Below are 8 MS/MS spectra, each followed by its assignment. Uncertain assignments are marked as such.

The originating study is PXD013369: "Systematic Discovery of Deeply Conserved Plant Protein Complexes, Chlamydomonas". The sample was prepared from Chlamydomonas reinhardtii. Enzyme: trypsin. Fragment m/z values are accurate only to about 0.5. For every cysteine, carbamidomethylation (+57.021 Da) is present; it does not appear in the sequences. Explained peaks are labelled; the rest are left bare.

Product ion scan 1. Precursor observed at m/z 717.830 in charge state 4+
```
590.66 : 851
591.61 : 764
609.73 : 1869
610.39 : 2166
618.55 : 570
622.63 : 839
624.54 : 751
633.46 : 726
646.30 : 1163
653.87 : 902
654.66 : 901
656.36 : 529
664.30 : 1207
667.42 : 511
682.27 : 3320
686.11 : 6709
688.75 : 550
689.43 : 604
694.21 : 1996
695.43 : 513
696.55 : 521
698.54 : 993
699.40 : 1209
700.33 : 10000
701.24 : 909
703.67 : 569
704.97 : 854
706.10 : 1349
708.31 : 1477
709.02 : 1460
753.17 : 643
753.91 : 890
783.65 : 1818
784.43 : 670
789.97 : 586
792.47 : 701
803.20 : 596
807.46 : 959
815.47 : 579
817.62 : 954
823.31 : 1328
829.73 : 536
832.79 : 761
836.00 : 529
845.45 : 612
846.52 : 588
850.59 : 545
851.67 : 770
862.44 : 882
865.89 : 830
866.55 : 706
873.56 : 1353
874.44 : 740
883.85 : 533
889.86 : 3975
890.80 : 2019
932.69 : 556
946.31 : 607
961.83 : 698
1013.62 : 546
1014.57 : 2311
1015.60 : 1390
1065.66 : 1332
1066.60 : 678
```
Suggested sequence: no peptide assigned

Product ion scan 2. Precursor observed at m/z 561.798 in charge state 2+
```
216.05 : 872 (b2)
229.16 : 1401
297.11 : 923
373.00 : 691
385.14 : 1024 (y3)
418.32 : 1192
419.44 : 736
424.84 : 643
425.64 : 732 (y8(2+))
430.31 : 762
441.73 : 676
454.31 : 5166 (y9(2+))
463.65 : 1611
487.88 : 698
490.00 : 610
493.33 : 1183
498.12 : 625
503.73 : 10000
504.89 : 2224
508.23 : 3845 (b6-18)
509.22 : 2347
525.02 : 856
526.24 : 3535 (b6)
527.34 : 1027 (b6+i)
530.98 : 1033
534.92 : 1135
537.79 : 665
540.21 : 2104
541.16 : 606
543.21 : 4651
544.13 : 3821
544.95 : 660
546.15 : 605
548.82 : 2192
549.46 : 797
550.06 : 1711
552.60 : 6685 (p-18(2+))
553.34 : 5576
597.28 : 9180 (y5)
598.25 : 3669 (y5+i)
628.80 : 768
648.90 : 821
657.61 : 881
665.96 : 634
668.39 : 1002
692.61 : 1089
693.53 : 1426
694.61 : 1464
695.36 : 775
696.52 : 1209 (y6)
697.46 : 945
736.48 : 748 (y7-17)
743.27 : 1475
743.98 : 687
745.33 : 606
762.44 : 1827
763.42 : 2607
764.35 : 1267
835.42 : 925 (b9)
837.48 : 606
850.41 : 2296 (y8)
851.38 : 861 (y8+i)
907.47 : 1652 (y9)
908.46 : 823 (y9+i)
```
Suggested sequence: NTGPGVPDPLR
Est. probability: 0.90
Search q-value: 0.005

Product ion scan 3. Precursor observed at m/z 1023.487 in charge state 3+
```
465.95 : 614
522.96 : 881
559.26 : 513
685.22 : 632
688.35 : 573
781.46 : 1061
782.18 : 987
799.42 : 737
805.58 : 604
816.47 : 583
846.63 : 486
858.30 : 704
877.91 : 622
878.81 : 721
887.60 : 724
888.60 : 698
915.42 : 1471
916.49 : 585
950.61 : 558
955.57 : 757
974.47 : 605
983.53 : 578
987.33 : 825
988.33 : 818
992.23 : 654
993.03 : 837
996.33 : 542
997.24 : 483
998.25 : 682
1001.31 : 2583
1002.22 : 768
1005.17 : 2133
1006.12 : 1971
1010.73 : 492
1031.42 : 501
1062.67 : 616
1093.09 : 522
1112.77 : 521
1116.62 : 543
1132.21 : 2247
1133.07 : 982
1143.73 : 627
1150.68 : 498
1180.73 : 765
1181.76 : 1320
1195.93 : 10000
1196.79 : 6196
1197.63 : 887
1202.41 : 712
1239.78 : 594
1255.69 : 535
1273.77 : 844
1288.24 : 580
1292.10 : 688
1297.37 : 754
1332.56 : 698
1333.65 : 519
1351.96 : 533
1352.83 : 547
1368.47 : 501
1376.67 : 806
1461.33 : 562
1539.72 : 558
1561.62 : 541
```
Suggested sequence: not identified

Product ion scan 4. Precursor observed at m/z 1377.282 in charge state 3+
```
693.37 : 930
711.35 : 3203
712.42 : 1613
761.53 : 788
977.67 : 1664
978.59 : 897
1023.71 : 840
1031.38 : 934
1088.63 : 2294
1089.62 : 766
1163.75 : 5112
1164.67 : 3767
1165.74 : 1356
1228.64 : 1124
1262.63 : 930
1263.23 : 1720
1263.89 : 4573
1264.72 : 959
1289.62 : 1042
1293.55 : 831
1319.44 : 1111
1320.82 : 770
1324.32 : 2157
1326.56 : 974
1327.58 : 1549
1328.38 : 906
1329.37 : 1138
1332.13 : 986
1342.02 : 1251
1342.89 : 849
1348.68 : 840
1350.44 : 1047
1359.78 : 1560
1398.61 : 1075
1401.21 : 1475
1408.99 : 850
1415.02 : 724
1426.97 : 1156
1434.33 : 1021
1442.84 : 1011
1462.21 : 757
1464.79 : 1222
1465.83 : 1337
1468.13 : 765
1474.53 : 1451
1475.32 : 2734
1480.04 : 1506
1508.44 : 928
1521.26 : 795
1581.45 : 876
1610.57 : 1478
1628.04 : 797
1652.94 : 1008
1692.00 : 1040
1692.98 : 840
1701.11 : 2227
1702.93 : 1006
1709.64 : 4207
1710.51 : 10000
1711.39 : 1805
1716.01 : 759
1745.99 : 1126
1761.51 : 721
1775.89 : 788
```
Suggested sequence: no reliable match

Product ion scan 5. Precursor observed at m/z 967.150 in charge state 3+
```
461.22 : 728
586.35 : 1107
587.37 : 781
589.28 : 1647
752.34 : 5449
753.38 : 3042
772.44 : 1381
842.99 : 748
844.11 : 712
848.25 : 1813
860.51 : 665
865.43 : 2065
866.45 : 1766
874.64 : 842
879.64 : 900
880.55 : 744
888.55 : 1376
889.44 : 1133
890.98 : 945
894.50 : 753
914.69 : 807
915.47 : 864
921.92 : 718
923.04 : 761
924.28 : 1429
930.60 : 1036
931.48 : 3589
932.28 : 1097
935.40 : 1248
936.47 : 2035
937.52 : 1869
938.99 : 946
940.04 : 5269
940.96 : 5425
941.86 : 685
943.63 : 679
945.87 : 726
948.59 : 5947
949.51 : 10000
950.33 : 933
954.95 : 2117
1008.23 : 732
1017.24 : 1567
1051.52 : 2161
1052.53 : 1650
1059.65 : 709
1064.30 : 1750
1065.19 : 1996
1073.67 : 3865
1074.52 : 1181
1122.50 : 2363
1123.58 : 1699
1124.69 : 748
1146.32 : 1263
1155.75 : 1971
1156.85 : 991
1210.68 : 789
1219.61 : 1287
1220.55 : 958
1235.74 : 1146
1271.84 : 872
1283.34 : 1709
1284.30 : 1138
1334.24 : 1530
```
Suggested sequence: unassigned

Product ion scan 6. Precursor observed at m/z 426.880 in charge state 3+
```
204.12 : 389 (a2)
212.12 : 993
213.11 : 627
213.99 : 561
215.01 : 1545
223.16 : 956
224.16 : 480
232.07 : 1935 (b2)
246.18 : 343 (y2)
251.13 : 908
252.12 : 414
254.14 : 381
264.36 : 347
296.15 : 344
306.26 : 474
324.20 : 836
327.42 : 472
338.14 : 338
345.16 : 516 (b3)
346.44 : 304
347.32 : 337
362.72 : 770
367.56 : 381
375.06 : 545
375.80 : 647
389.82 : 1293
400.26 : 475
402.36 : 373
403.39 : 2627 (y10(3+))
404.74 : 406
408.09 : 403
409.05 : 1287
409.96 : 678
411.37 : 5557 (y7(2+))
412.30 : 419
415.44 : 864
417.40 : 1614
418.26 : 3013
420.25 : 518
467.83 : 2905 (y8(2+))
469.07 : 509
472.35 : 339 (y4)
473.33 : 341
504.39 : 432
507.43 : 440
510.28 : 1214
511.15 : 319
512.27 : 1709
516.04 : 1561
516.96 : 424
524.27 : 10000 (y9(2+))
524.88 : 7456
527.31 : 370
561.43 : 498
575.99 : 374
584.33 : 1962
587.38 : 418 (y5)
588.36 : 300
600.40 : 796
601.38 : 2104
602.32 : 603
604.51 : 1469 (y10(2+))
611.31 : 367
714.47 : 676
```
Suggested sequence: ACLLPHDEPAR
Est. probability: 0.98
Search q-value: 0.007

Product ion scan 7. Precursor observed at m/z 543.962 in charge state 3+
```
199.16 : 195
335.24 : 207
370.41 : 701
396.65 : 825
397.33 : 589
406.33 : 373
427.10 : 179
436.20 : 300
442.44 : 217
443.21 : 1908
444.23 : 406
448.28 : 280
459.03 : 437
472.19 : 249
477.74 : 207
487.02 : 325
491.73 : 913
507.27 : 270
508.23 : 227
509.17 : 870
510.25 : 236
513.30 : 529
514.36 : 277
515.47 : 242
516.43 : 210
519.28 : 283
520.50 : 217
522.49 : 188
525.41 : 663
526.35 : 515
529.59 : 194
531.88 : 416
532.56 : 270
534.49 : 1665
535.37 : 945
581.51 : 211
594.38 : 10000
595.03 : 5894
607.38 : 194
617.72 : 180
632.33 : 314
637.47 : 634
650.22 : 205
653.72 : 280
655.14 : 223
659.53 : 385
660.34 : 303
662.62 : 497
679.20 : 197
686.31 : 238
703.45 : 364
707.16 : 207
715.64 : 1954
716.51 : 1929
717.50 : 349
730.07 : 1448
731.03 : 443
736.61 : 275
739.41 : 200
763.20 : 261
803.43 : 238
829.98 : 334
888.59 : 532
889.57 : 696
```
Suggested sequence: not identified

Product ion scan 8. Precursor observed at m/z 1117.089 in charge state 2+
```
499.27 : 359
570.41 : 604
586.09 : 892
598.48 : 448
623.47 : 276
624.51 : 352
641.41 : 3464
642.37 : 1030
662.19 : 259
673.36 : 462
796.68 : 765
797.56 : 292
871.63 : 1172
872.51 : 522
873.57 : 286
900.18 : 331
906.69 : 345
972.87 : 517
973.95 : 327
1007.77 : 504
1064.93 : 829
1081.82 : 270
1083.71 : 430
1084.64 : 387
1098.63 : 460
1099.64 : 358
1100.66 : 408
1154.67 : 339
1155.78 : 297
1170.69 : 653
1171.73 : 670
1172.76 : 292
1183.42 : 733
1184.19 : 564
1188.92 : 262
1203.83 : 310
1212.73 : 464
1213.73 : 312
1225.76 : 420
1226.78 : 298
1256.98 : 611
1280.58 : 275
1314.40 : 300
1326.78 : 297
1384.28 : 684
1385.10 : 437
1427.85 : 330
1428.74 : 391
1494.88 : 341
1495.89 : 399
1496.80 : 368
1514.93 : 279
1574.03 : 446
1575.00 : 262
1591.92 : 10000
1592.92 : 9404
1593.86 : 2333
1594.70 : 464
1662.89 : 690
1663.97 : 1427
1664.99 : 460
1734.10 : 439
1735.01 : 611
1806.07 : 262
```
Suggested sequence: no reliable match